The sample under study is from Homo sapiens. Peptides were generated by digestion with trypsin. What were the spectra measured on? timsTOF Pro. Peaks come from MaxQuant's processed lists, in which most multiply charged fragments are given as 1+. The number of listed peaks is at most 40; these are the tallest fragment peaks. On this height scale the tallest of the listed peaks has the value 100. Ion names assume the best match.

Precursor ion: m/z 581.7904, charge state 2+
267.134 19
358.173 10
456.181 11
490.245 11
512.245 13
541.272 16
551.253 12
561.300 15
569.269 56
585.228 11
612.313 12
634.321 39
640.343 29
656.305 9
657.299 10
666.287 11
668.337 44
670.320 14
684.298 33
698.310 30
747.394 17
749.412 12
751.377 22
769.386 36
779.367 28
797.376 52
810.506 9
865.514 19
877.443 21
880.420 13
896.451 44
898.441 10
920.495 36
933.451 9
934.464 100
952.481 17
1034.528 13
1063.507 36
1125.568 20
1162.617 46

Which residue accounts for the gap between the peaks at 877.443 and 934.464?
The gap amounts to 57.021; the matching residue is glycine (G) at residue mass 57.021.

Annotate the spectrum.
934.464 [y9+] | 797.376 [b8+] | 896.451 [b9+] | 769.386 [a8+] | 1063.507 [y10+] | 684.298 [b7+] | 779.367 [b8-H2O+] | 877.443 [y8+] | 267.134 [y2+] | 490.245 [b10-H2O++] | 666.287 [b7-H2O+] | 656.305 [a7+]

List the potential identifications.
VEGSSSHLVTF
P(correct): 0.99

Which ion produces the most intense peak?
Assignment for m/z 934.464: y9+, i.e. the last 9 residues (GSSSHLVTF), charge 1+.

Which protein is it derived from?
Complement C5 (C5, P01031), residues 888 to 898.

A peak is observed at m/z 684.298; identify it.
The annotation at m/z 684.298 is b7+, which stands for the first 7 residues (VEGSSSH), charge 1+.